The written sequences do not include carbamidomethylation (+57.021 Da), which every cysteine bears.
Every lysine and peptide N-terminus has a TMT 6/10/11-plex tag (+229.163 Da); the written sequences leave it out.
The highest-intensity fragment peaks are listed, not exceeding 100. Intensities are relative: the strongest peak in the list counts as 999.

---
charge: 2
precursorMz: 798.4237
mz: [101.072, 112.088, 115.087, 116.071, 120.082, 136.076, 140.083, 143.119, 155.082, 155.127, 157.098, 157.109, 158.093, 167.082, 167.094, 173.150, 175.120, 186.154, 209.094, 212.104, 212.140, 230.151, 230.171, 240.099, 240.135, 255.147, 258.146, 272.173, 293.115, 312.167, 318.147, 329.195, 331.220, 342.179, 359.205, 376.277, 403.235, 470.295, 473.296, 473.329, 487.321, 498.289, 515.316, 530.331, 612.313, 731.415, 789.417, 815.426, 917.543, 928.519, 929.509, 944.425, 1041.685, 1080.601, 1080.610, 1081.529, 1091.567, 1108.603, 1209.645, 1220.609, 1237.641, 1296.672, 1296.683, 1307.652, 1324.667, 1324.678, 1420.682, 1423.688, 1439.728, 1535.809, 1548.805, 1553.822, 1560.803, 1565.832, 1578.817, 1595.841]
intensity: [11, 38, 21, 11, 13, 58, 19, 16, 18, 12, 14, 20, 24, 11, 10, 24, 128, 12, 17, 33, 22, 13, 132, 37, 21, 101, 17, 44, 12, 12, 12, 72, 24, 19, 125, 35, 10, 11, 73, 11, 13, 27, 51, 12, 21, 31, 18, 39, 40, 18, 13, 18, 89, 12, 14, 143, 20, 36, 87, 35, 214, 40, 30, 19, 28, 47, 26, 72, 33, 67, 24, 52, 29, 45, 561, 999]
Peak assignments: 1595.841 precursor+, 1237.641 b8+, 1081.529 y9+, 230.171 tag ion, 175.120 y1+, 359.205 y3+, 255.147 y2-NH3+, 1209.645 a8+, 136.076 imm Y, 515.316 b2+, 1324.678 b9+, 272.173 y2+, 815.426 b5-NH3+, 112.088 imm R-NH3, 1108.603 b7+, 1220.609 b8-NH3+, 1296.683 a9+, 498.289 b2-NH3+, 331.220 a1+, 158.093 y1-NH3+, 157.109 y1-H2O+, 1091.567 b7-NH3+, 1307.652 b9-NH3+, 342.179 y3-NH3+, 928.519 b6-NH3+, 789.417 precursor-H2O++, 1080.610 a7+, 487.321 a2+, 318.147 PGY internal
Proposed sequence: ERPGYIYESPR
How sure: 98%
Precursor mass error: +1.4 ppm | Explained intensity: 58% | Organism: Cupriavidus necator | Observed mass: 1594.833 Da | Residues whose order the peaks leave open: E1-R2, P3-Y7

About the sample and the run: Sample origin: Cupriavidus necator H16. The sample: strain: H16; material: cells. enzyme=trypsin. The mass spectrometer used for acquisition was Q Exactive. Where isotope peaks gave a fragment's charge, it was converted to its singly charged m/z.